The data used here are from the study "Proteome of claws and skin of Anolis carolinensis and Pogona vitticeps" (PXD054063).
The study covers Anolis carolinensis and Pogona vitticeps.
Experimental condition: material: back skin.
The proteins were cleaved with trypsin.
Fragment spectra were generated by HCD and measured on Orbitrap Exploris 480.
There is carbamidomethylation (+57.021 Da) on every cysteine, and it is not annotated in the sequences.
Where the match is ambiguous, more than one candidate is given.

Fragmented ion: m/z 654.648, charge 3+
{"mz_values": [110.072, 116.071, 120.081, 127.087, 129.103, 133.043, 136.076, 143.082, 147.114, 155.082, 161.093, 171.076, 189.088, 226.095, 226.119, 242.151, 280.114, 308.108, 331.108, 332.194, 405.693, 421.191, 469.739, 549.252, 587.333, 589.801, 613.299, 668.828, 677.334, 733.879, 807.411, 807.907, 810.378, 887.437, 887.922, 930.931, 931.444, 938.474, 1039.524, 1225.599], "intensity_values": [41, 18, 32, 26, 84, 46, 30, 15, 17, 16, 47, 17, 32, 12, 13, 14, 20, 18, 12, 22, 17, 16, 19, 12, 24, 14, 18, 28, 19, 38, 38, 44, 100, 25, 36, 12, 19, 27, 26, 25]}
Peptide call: TSCFLQWTKPEHDGGAK
P(correct): 99%
Modifications: only the fixed ones
Formula: C86H128N24O27S
Calculated mass: 1960.9101 Da
Matched intensity: 80%
Bond coverage: 11 of 16
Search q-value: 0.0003
Species: Pogona vitticeps
Observed mass: 1960.922 Da
Stretches of unproven order: P10-D13, G14-A16
Fragment annotation: 110.072 (imm(H)), 120.081 (imm(F)), 129.103 (y1-H2O), 133.043 (imm(C(cam))), 147.114 (y1), 161.093 (a2), 171.076 (b2-H2O), 189.088 (b2), 242.151 (internal-LQ), 280.114 (internal-CF-CO), 308.108 (internal-CF), 331.108 (b3-H2O), 332.194 (y4), 405.693 (y8(2+)), 421.191 (internal-CFL), 469.739 (y9(2+)), 549.252 (internal-CFLQ), 613.299 (y11(2+)), 668.828 (y12-NH3(2+)), 677.334 (y12(2+)), 733.879 (y13(2+)), 807.411 (y14(2+)), 807.907 (y14(2+)+i), 810.378 (y8), 887.437 (y15(2+)), 930.931 (y16(2+)), 938.474 (y9), 1039.524 (y10), 1225.599 (y11)